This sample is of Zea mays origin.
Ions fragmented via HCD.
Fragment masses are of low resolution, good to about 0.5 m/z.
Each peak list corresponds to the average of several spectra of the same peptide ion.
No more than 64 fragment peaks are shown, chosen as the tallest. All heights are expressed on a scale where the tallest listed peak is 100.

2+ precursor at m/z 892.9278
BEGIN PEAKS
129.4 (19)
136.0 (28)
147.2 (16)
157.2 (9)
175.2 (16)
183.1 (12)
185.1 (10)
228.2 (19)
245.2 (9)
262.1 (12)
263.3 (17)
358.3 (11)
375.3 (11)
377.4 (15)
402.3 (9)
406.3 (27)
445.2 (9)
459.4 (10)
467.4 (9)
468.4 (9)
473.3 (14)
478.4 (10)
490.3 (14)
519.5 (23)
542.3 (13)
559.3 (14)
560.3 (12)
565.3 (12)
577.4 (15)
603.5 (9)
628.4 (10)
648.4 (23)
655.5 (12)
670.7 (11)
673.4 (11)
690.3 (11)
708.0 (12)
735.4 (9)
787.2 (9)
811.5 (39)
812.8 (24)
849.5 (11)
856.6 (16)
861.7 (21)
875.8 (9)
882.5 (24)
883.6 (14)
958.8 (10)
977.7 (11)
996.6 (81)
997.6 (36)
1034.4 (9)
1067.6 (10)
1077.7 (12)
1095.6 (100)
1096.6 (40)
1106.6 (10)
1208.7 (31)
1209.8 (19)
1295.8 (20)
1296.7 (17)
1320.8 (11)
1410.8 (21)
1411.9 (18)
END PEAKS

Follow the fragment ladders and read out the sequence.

Precursor: m/z 892.9278; charge: 2+; neutral mass: 1783.841 Da.

Start at 19.018 (water plus a proton) and follow the y series from the C-terminus:
y1 175.2: +156.2 = R
y2 262.1: +86.9 = S
y4 406.3: +144.2 = possibly G + S (order not shown)
y5 519.5: +113.2 = L/I
y6 648.4: +128.9 = E
y7 811.5: +163.1 = Y
y8 882.5: +71.0 = A
y9 996.6: +114.1 = N
y10 1095.6: +99.0 = V
y11 1208.7: +113.1 = L/I
y12 1295.8: +87.1 = S
y13 1410.8: +115.0 = D
From the final y ion to the full peptide (MH+): 374.0 = a gap, not read here

b series (read from the N-terminus; start 1.007, a proton):
b2 228.2: +227.2 = possibly A + R, or K/Q + V, or L/I + N (order not shown)
b3 375.3: +147.1 = maybe F, or M(+15.99)
b4 490.3: +115.0 = D
b5 577.4: +87.1 = S
b6 690.3: +112.9 = L/I

These steps get as far as {227.2}{147.1}DSLVNAYEL{144.2}SR, leaving the gaps open. I and L are not distinguished.

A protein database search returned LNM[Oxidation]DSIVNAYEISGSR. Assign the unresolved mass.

LN weighs 227.127, for the gap of 227.2.
M[Oxidation] weighs 147.035, for the gap of 147.1.
SG weighs 144.053, for the gap of 144.2.
Total: 1783.841 Da calculated, 1783.841 Da from the precursor.

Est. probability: 0.99
Interpreted peaks: 1095.6 is y10, 996.6 is y9, 1096.6 is y10 M+1, 811.5 is y7, 997.6 is y9 M+1, 1208.7 is y11, 406.3 is y4, 882.5 is y8, 519.5 is y5, 648.4 is y6, 1410.8 is y13, 1295.8 is y12, 1209.8 is y11 M+1, 228.2 is b2, 1411.9 is y13 M+1, 1296.7 is y12 M+1, 175.2 is y1, 577.4 is b5, 883.6 is y8 M+1, 559.3 is b5-H2O, 473.3 is b4-NH3, 490.3 is b4, 262.1 is y2, 358.3 is b3-NH3, 690.3 is b6, 673.4 is b6-NH3, 375.3 is b3, 157.2 is y1-H2O, 245.2 is y2-NH3